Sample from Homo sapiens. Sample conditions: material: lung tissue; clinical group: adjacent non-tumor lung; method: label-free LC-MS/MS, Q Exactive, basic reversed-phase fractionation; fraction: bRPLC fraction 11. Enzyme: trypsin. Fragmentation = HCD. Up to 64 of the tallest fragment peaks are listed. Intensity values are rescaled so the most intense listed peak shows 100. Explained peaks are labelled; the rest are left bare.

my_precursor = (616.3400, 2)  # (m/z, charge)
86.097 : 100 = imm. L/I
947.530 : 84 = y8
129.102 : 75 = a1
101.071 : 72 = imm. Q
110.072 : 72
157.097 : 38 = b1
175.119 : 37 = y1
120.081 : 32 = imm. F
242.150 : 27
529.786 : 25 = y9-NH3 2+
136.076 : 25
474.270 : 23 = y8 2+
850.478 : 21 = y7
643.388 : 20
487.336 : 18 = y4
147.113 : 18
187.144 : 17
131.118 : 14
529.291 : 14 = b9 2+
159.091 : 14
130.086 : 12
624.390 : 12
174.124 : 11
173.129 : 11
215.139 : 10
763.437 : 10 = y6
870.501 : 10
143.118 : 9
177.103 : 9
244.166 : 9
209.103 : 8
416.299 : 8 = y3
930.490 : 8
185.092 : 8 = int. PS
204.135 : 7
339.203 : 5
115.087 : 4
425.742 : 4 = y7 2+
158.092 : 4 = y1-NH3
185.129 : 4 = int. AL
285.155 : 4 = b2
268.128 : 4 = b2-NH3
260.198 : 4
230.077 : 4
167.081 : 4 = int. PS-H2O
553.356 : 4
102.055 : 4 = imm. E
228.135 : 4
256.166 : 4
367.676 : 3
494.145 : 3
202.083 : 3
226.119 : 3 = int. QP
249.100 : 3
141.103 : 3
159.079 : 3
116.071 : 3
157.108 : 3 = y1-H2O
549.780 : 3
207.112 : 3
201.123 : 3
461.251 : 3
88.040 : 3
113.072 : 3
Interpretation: (carb)-LQPSFEALKR, probability 90%
Mods: carbamylation on the N-terminus; Theoretical neutral mass: 1230.6721 Da; Protein match: Microtubule-actin cross-linking factor 1, isoforms 6/7 (MACF1, O94854); Position in protein: 2071-2080; Taxon: Homo sapiens; Observed mass: 1230.665 Da; Order not shown by the fragments: F5-E6, L8-K9